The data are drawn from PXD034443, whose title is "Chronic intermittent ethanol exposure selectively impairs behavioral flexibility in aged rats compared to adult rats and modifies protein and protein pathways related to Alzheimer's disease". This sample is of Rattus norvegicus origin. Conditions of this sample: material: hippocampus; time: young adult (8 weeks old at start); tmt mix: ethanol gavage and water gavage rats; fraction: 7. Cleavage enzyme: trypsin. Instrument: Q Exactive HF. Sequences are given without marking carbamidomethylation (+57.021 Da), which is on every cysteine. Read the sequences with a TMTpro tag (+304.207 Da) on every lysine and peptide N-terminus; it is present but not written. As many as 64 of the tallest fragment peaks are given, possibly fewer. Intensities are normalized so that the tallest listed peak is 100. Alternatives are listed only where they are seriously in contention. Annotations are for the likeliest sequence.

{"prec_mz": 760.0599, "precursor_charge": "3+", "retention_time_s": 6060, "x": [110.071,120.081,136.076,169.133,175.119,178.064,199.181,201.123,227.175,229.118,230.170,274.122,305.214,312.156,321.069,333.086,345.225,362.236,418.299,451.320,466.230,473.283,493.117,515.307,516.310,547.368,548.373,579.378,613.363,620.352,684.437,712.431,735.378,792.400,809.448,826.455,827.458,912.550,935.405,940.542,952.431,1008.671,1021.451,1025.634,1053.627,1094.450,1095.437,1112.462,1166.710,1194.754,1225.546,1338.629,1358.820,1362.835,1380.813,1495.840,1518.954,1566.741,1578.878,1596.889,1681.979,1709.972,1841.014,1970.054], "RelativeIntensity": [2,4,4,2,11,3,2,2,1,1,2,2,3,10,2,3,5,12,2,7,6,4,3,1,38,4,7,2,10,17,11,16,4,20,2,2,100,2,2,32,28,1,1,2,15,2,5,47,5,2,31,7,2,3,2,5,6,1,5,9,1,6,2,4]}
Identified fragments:
120.081: imm. F
175.119: y1
199.181: internal-LL-CO
201.123: internal-DL-CO
227.175: internal-LL
229.118: internal-DL
274.122: internal-LC
305.214: whole tag
312.156: internal-PVD
321.069: internal-CC
333.086: internal-CGD
345.225: y3
362.236: b1
466.230: internal-PGPVD
473.283: y4
493.117: internal-CCGD
516.310: b3
613.363: b4
620.352: y5
684.437: a5
712.431: b5
735.378: y6
792.400: y7
809.448: b6-H2O
827.458: b6
912.550: a7
935.405: y8-NH3
940.542: b7
952.431: y8
1025.634: a8
1053.627: b8
1094.450: y9-H2O
1095.437: y9-NH3
1112.462: y9
1166.710: b9
1225.546: y10
1338.629: y11
1566.741: y13
Sequence: GPGPVDLLLCCGDFQAVR [99%]
Formula: C93[13C]7H161N25[15N]2O29S2
Theoretical neutral mass: 2277.1570 Da
Cleavages seen: 15 of 17
Protein: Lariat debranching enzyme (Dbr1, A6I2E0)
Protein's organism: Rattus norvegicus
Residues the ladder does not order: P2-G3, A16-V17